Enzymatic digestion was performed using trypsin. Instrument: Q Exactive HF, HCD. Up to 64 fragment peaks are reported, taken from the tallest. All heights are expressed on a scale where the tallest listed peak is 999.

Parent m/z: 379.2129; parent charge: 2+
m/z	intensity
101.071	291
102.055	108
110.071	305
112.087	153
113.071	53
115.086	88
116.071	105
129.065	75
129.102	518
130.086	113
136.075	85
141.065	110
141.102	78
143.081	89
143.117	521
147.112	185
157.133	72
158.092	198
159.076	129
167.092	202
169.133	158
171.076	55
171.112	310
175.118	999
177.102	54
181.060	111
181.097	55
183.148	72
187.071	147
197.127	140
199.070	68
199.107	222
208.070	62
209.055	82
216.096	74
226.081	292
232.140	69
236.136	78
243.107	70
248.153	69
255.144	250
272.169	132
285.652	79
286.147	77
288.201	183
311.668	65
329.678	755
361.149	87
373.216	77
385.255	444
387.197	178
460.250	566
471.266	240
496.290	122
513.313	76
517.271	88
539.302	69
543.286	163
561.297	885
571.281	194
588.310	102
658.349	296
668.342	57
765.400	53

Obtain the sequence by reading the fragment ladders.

For the precursor at m/z 379.2129 in charge state 2+, the neutral mass is 756.411 Da.

Take water plus a proton (19.018) as the start and read the y series from the C-terminus:
y1 175.118: +156.100 = R
y2 272.169: +97.051 = P
y3 373.216: +101.047 = T
y4 460.250: +87.034 = S
y5 561.297: +101.047 = T
y6 658.349: +97.052 = P
Final y -> MH+: 99.07 = V

The matched sequence, VPTSTPR, has a theoretical mass of 756.413 Da.

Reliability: 99%
Peak annotations: y1 175.118, y2 272.169, y3 373.216, y4 460.250, y5 561.297, y6 658.349, y6^2+ 329.678, b2 197.127, y1-NH3 158.092, y2-NH3 255.144, y5-H2O 543.286, a2 169.133, imm. R-NH3 112.087